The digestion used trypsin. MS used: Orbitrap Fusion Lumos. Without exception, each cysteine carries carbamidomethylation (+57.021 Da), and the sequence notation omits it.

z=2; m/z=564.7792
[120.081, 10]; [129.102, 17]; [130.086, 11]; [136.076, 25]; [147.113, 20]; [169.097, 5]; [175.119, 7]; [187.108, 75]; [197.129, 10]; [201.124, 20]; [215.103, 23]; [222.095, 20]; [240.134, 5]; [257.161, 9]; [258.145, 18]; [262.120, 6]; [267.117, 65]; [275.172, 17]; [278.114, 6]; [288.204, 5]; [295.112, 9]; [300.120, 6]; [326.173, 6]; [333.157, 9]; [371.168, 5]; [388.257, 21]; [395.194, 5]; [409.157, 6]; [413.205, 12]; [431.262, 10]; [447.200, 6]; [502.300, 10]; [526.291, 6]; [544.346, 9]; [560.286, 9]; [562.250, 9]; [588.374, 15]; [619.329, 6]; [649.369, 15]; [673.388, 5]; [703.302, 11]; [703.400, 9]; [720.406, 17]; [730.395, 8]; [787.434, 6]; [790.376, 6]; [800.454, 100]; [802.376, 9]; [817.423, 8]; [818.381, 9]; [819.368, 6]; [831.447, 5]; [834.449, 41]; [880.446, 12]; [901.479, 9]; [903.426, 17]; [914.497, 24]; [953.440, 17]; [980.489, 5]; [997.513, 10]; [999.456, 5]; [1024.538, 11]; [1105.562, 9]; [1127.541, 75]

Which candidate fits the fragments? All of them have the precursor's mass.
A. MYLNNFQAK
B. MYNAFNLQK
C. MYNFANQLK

B, sequence MYNAFNLQK. How many b and y ions match? 4 for A, 10 for B and 8 for C.

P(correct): 0.99
What each peak is: a2 267.117; y7 834.449; immonium Y 136.076; y3 388.257; y1 147.113; y2-NH3 258.145; y1-H2O 129.102; y6 720.406; y2 275.172; y5 649.369; y1-NH3 130.086; y8 997.513; y4 502.300; immonium F 120.081; int. NAF 333.157; y2-H2O 257.161; b2 295.112; y7-NH3 817.423; int. NAFN 447.200; b3 409.157; y8-NH3 980.489
Likely interfering peptide: DVNPDSLIQK [z=2] - b2 215.103; y5 588.374; y6 703.400; y7 800.454; y8 914.497